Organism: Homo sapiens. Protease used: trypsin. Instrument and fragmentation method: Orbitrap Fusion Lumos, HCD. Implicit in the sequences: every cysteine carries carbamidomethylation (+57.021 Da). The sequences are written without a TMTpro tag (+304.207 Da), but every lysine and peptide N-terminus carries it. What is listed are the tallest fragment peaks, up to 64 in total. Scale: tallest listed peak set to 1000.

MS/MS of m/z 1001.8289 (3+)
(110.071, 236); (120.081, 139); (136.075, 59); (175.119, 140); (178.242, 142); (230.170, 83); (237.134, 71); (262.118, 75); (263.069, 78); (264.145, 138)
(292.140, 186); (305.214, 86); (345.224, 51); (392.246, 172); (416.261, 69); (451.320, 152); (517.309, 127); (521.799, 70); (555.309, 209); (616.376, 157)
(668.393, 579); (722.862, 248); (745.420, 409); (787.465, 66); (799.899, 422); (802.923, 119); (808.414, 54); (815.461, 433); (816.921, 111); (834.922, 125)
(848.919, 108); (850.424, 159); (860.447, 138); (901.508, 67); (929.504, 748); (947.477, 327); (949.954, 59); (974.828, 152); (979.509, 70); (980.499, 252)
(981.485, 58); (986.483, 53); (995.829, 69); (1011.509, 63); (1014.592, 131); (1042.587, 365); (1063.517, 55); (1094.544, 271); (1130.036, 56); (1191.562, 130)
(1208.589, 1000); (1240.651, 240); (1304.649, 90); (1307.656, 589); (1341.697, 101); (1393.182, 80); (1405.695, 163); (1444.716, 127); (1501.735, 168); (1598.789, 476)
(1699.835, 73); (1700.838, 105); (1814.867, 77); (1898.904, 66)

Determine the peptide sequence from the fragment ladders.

The precursor ion (m/z 1001.8289, charge 3+) has a neutral mass of 3002.465 Da.

y ions, from the C-terminus, starting at water plus a proton (19.018):
y1 175.119: +156.101 = R
y3 345.224: +170.105 = a gap that fits A + V, or G + L/I (order open)
y4 416.261: +71.037 = A
y5 517.309: +101.048 = T
y6 616.376: +99.067 = V
y7 745.420: +129.044 = E
y8 860.447: +115.027 = D
y9 947.477: +87.030 = S
y10 1094.544: +147.067 = F
y11 1208.589: +114.045 = N
y12 1307.656: +99.067 = V
y13 1444.716: +137.060 = H
y14 1501.735: +57.019 = G
y15 1598.789: +97.054 = P
y16 1699.835: +101.046 = T
y17 1814.867: +115.032 = D
Interval from the last y ion to the full peptide (MH+): 1188.61 = residues left unassigned

b series, read from the N-terminus, beginning at a proton (1.007):
b1 392.246: +391.239 = S with the terminal +304.21
b2 555.309: +163.063 = Y
b3 668.393: +113.084 = L/I
b4 815.461: +147.068 = F
b5 929.504: +114.043 = N
b6 1042.587: +113.083 = L/I
b8 1304.649: +262.062 = a gap that fits D + M(+15.99), or M + M (order open)
b9 1405.695: +101.046 = T

The complement of y 1814.867 lies 147.03 from b 1042.587: M(+15.99)

Together the steps give SYLFNLM[Oxidation]DTPGHVNFSDEVTA{170.105}R, with each open stretch written as its mass. Mass does not tell L from I, so L stands for either.

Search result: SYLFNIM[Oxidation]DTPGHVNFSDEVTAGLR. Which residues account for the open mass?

- GL: calculated 170.106, observed 170.105
Total: 3002.477 Da calculated, 3002.465 Da from the precursor.

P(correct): 0.99
Fragment ions: 175.119: y1 +R, 345.224: y3 +GL, 416.261: y4 +A, 517.309: y5 +T, 616.376: y6 +V, 745.420: y7 +E, 860.447: y8 +D, 947.477: y9 +S, 1094.544: y10 +F, 1208.589: y11 +N, 1307.656: y12 +V, 1444.716: y13 +H, 722.862: y13(2+), 1501.735: y14 +G, 1598.789: y15 +P, 799.899: y15(2+), 1699.835: y16 +T, 850.424: y16(2+), 1814.867: y17 +D, 392.246: b1 +S, 555.309: b2 +Y, 668.393: b3 +L, 815.461: b4 +F, 929.504: b5 +N, 1042.587: b6 +I, 1304.649: b8 +M[Oxidation]D, 1405.695: b9 +T, 848.919: b12(2+) +PGH, 1130.036: b17(2+), 1191.562: y11-NH3, 1240.651: b8-CH4SO, 1341.697: b9-CH4SO, 1063.517: b16-H2O(2+), 787.465: a4, 901.508: a5, 1014.592: a6, 980.499: precursor-CH4SO(3+), 995.829: precursor-H2O(3+), 237.134: HV internal, 262.118: FN internal, 263.069: M[Oxidation]D internal, 292.140: PGH internal, 110.071: H immonium, 120.081: F immonium, 136.075: Y immonium, 305.214: whole tag, 1700.838: y16+i